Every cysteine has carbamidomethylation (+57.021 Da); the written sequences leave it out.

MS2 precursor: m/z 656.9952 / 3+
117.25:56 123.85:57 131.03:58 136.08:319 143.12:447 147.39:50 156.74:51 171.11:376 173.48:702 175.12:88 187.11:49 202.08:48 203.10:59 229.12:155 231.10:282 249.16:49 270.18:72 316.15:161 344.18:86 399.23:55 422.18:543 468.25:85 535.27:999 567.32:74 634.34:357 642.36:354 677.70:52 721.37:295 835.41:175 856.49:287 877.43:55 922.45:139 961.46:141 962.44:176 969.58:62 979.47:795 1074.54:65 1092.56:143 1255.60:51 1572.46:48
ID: AVVESVEYLGSNSVLSCR [secure]
Modified residues: only the fixed ones; Theoretical neutral mass: 1967.9622 Da; Mass error: +0.8 ppm; Share of listed intensity explained: 72%; Neutral mass: 1967.964 Da; Residues whose order the peaks leave open: A1-V2, S5-Y8, S16-C17
Assigned peaks: {"136.08": "immonium Y", "143.12": "a2", "171.11": "b2", "175.12": "y1", "187.11": "internal SV", "202.08": "internal SN", "229.12": "internal VE", "270.18": "b3", "316.15": "internal VES", "399.23": "b4", "422.18": "y3", "468.25": "b5-H2O", "535.27": "y4", "567.32": "b6-H2O", "634.34": "y5", "721.37": "y6", "835.41": "y7", "877.43": "b8", "922.45": "y8", "961.46": "y9-H2O", "962.44": "y9-NH3", "979.47": "y9", "1074.54": "y10-H2O", "1092.56": "y10"}

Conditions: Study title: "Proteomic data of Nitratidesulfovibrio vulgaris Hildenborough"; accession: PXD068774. Taxon: Nitratidesulfovibrio vulgaris str. Hildenborough. Sample details: strain: Hildenborough DSM 644; material: whole cell pellet; treatment: no sulfamethoxazole; dose: 0 µM; medium: hydrogen, acetate, sulfate; time: day 31, late stationary phase; extract: tryptic digest of crude extract. Enzymatic digestion was performed using trypsin. Instrument: Orbitrap Fusion, HCD.